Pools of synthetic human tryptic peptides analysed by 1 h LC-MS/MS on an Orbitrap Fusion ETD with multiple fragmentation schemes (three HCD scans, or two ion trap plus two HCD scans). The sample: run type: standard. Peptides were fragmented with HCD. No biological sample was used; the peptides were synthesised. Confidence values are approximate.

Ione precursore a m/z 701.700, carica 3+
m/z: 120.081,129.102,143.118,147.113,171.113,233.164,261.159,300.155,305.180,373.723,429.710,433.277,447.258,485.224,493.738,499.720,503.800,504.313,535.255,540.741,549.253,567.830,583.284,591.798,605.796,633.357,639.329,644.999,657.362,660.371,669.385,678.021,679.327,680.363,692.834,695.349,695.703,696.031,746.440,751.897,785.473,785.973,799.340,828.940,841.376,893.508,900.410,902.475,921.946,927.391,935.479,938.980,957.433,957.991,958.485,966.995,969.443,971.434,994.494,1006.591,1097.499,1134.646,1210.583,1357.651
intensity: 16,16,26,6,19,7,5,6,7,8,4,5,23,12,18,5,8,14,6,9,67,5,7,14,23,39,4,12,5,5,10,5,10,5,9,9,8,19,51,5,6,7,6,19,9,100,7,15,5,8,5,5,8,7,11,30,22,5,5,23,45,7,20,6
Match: AVEFHQEQQIFIEAKASK, almost certain
Formula: C95H147N25O29; Theoretical neutral mass: 2102.0797 Da; Explained intensity: 82%; Order not fixed by the main ion series: H5-E7
Ion assignments: 120.081 (F immonium), 129.102 (y1-H2O), 143.118 (a2), 147.113 (y1), 171.113 (b2), 233.164 (internal IF-CO), 261.159 (internal IF), 300.155 (b3), 305.180 (y3), 373.723 (y7²⁺), 433.277 (y4), 447.258 (y8²⁺), 485.224 (b8²⁺), 503.800 (y9²⁺), 504.313 (y5), 540.741 (b9-NH3²⁺), 549.253 (b9²⁺), 567.830 (y10²⁺), 605.796 (b10²⁺), 633.357 (y6), 644.999 (y16³⁺), 678.021 (y17³⁺), 679.327 (b11²⁺), 695.703 (parent-H2O³⁺), 696.031 (parent-NH3³⁺), 746.440 (y7), 751.897 (y13-NH3²⁺), 828.940 (y14²⁺), 841.376 (b7), 893.508 (y8), 902.475 (y15²⁺), 935.479 (b16²⁺), 957.991 (y16-H2O²⁺), 958.485 (y16-NH3²⁺), 966.995 (y16²⁺), 969.443 (b8), 1006.591 (y9), 1097.499 (b9), 1134.646 (y10), 1210.583 (b10), 1357.651 (b11)